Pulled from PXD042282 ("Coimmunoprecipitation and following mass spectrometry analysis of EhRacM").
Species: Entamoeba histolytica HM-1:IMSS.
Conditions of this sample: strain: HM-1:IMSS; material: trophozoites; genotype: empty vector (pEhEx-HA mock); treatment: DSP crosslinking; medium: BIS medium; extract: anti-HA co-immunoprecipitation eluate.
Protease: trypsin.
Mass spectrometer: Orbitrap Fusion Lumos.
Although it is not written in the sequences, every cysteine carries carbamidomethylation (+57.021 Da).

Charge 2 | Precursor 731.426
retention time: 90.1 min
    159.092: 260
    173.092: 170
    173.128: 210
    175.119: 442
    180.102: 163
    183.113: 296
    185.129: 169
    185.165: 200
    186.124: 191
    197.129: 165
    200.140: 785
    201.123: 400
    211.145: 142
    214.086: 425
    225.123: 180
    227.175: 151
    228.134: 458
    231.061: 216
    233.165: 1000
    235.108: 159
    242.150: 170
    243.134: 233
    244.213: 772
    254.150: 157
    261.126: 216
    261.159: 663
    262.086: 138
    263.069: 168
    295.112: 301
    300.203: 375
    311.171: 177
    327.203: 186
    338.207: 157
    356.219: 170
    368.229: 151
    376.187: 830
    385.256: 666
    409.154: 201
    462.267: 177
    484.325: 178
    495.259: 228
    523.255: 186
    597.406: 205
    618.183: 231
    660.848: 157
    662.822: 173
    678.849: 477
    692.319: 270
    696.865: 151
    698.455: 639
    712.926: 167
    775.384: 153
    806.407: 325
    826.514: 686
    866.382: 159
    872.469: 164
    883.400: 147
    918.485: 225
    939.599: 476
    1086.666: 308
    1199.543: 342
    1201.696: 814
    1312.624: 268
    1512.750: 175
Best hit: FIDFLQTLVPLR [near certain]
Monoisotopic mass: 1460.8391 Da | Matched intensity: 39% | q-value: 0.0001 | Organism: Entamoeba histolytica | Residues the ladder does not order: F1-I2, P10-L11
Matched peaks: 175.119 y1 | 233.165 a2 | 261.159 b2 | 368.229 y3-NH3 | 376.187 b3 | 385.256 y3 | 484.325 y4 | 495.259 a4 | 523.255 b4 | 597.406 y5 | 698.455 y6 | 826.514 y7 | 939.599 y8 | 1086.666 y9 | 1201.696 y10